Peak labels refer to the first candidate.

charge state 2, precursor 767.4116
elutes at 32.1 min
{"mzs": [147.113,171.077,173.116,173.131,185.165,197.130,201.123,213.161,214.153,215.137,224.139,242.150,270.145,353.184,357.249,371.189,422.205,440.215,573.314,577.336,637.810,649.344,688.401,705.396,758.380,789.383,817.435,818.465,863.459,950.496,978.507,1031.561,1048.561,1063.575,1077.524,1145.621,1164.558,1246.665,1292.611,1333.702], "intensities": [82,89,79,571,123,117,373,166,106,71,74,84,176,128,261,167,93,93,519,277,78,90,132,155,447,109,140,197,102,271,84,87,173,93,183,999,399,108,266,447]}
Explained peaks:
147.113,y1
357.249,y3
577.336,y5
705.396,y6
818.465,y7
1048.561,y9
1145.621,y10
573.314,y10^2
1246.665,y11
1333.702,y12
201.123,b2
270.145,b3-H2O
371.189,b4-H2O
173.131,a2
214.153,internal-IQ-CO
242.150,internal-IQ
Sequence: SISTPTEIQGYPIK [firm]
PTMs: none
Chemical formula: C69H112N16O23
Explained intensity: 57%
Observed mass: 1532.809 Da
Termini: one end was not made by the enzyme

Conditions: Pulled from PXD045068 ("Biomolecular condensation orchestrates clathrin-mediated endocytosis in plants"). The origin of the sample is Arabidopsis thaliana. The sample: strain: PSB-D; material: cell suspension culture. Enzyme: trypsin. The instrument in this experiment was Q Exactive.